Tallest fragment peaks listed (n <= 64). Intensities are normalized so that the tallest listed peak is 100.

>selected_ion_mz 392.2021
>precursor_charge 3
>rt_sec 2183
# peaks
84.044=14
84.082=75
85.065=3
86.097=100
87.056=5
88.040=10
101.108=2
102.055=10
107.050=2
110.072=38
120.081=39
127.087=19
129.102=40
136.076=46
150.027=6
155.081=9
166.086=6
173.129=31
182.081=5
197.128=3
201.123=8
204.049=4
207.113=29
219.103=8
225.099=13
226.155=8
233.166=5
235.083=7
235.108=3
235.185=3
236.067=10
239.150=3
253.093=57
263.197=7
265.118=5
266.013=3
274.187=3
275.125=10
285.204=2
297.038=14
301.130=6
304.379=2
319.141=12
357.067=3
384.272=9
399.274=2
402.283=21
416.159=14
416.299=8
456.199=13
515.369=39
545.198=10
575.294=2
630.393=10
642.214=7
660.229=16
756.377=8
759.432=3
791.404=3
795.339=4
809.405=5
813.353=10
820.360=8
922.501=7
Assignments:
- y_3, 416.299
- y_4, 515.369
- y_5, 630.393
- y_6, 759.432
- y_7, 922.501
- b_2, 253.093
- b_3, 416.159
- b_4, 545.198
- b_5, 660.229
- y_3-NH3, 399.274
- b_2-H2O, 235.083
- b_5-H2O, 642.214
- a_1, 88.040
- a_2, 225.099
- RK internal, 285.204
- HY internal, 301.130
- VRK internal, 384.272
- E-H2O immonium, 84.044
- K-NH3 immonium, 84.082
- L/I immonium, 86.097
- K immonium, 101.108
- E immonium, 102.055
- H immonium, 110.072
- Y immonium, 136.076
Candidate peptides: {"DHYEDVRKI": "99%"}
Mods: none
Share of listed intensity explained: 57%
Cleavages seen: 5 of 8
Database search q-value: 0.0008
Source protein: PCNA-interacting partner (PARPBP, Q9NWS1)
Taxon: Homo sapiens
Measured neutral mass: 1173.584 Da
Order taken from the database: D1-H2, R7-I9

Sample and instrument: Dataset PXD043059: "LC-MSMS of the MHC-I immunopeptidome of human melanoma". Biological source: Homo sapiens. Experimental condition: extract: MHC class I immunoprecipitated peptides. Peptides analyzed as is, no protease digest. Instrument of acquisition: orbitrap.